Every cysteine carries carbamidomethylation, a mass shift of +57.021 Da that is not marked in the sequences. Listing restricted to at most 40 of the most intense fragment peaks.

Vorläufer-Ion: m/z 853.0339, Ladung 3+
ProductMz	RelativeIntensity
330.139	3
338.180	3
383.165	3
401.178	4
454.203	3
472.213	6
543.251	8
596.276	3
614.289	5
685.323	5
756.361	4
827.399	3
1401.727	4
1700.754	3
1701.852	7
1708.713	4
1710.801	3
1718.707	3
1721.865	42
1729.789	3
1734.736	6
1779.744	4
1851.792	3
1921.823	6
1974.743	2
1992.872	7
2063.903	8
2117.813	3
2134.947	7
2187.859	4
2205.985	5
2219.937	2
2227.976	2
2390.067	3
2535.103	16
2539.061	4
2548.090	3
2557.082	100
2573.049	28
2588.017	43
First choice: GGGSAAAAAAAAASGGAGSDNSVEHSDYR with a sodium ion in place of a proton (+21.982 Da); the site is not settled, probability 0.40
Neutral mass: 2556.080 Da
Fragment assignments: y2 338.180; y24 2227.976; b5 330.139; b6 401.178; b7 472.213; b8 543.251; b9 614.289; b10 685.323; b11 756.361; b12 827.399; b27 2219.937; b6-H2O 383.165; b7-H2O 454.203; b9-H2O 596.276; b23-NH3 1734.736; parent 2557.082

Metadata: The sample analysed here came from Mus musculus. Proteins were subjected to digestion with trypsin. Spectrometer: timsTOF Pro 2. Multiply charged fragments may be listed at their singly charged m/z, since the data were charge-deconvoluted.